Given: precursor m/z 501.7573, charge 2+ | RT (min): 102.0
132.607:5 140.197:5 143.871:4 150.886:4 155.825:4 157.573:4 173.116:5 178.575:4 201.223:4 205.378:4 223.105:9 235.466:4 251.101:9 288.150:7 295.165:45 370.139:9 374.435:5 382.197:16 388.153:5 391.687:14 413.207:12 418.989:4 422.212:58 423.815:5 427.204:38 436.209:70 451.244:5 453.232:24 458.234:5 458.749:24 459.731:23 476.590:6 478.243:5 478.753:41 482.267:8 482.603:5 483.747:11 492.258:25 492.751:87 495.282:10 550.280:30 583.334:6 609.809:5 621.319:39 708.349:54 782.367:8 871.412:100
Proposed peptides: {"MRYVASYL": "confident"}
Modified residues: none
Theoretical neutral mass: 1001.5004 Da
Precursor error: -0.4 ppm
Protein: Large ribosomal subunit protein P2 (RPLP2, P05387)
Protein positions: 1-8
Assignments:
295.165,y2+ +YL
382.197,y3+ +S
453.232,y4+ +A
288.150,b2+ +MR
550.280,b4+ +YV
621.319,b5+ +A
708.349,b6+ +S
871.412,b7+ +Y
436.209,b7++
427.204,b7-H2O++
492.751,prec-H2O++
251.101,internal-SY

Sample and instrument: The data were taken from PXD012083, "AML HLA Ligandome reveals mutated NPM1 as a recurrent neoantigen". Taxonomy: Homo sapiens. Digestion: none; peptides measured without protease treatment. The data were collected using CID fragmentation.